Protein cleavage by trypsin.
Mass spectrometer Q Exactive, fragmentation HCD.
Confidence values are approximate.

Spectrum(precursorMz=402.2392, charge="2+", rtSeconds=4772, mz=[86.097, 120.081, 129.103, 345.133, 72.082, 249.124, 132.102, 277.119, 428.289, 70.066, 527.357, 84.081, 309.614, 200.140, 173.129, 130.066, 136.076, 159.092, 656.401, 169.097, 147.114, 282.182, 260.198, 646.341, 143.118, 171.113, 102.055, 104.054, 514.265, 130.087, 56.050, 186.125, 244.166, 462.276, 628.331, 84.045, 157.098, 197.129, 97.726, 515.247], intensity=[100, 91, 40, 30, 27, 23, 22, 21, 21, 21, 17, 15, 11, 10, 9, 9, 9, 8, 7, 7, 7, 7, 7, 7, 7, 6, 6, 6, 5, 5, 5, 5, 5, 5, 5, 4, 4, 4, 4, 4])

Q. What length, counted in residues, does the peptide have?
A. Peptide length = 7 residues.

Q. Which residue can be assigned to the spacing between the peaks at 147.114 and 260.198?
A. For a gap of 113.084, the match is leucine or isoleucine (L/I), with residue mass 113.084.

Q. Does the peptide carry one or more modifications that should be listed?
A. No modification to report.

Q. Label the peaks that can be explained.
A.
147.114  y1+
260.198  y2+
428.289  y4+
527.357  y5+
656.401  y6+
277.119  b2+
129.103  y1-H2O+
130.087  y1-NH3+
249.124  a2+
169.097  int(PA)
197.129  int(VP)
282.182  int(PAL)
70.066  immonium P
72.082  immonium V
84.045  immonium E-H2O
84.081  immonium K-NH3
86.097  immonium L/I
102.055  immonium E
120.081  immonium F

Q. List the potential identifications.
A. FEVPALK - 0.98

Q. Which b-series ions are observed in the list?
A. b2.